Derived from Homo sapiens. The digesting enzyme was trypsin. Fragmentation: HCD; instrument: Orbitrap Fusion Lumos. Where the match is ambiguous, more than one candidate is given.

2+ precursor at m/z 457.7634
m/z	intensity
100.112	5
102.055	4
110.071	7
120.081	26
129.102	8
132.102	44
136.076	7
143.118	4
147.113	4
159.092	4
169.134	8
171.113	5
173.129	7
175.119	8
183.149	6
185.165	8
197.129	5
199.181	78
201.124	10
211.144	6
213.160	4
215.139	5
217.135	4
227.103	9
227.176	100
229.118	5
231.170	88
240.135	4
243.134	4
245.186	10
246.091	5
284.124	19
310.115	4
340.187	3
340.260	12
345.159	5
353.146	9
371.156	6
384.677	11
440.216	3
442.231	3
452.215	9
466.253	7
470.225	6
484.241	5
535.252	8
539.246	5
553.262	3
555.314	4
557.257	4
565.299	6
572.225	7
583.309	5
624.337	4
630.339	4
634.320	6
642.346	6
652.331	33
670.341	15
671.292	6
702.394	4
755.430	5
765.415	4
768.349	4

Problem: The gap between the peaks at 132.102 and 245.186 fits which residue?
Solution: The interval measures 113.084 and matches leucine or isoleucine (L/I), residue mass 113.084.

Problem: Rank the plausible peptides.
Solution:
#1 LPEGSVSLI (firm, 99%)

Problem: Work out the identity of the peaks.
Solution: y1 +I = 132.102, y2 +L = 245.186, b2 +LP = 211.144, b3 +E = 340.187, b5 +GS = 484.241, b6 +V = 583.309, b7 +S = 670.341, y2-H2O = 227.176, b6-H2O = 565.299, b7-H2O = 652.331, b8-H2O = 765.415, a2 = 183.149, a6 = 555.314, a7 = 642.346, imm E = 102.055

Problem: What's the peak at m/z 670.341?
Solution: mz=670.341; ion=b7; description=the first 7 residues (LPEGSVS), charge 1+

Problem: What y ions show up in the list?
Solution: y1 and y2.

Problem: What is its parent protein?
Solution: Inter-alpha-trypsin inhibitor heavy chain H4 (ITIH4, Q14624), residues 372 to 380.

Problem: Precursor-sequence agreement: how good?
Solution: +0.2 ppm, based on a calculated m/z of 457.7633.